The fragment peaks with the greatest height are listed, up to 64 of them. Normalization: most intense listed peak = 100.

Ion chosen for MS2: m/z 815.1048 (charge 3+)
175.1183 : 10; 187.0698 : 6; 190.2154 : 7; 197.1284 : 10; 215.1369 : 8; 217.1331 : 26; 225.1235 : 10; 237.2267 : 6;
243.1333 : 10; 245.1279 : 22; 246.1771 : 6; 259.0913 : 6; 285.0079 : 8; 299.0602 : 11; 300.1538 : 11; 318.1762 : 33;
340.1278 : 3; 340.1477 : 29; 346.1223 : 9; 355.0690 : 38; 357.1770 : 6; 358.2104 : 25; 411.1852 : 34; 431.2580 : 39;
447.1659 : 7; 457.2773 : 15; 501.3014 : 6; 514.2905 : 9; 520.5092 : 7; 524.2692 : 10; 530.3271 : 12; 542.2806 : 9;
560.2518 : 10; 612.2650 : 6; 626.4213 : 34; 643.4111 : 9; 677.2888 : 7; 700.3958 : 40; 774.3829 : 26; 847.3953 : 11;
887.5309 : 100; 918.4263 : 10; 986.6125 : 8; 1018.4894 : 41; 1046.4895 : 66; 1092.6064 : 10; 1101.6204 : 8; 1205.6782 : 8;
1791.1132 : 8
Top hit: ELDALLTSEELQDVPFLVLGNK
Assignment confidence: 0.90
Modifications: none | Molecular formula: C110H179N25O37 | Calculated mass: 2442.2894 Da | Precursor mass error: +1.3 ppm | Bonds covered: 8 of 21 | Protein match: Uncharacterized protein (Sar1a, B7FXX2) | Order taken from the database: E1-L2, D3-L5, L6-Q12, D13-V14, P15-F16, G20-K22
Fragment matches: {"215.14": "a2", "225.12": "b2-H2O", "243.13": "b2", "300.15": "internal-LDA", "318.18": "y3", "340.15": "b3-H2O", "346.12": "internal-SEE", "357.18": "internal-LQD", "358.21": "internal-PFL", "411.19": "b4-H2O", "431.26": "y4", "457.28": "internal-VPFL", "524.27": "b5-H2O", "530.33": "y5", "542.28": "b5", "643.41": "y6", "887.53": "y8", "1101.62": "y10"}

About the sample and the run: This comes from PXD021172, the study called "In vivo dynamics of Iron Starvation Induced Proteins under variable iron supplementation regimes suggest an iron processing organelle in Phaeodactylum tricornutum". Sample: Phaeodactylum tricornutum. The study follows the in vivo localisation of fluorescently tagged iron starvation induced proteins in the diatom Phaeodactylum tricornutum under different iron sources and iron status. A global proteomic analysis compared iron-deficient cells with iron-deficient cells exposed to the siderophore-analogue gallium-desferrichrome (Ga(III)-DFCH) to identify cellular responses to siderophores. Conditions of this sample: material: cells. Protein cleavage by trypsin. Tandem mass spectra were obtained on Q Exactive Plus.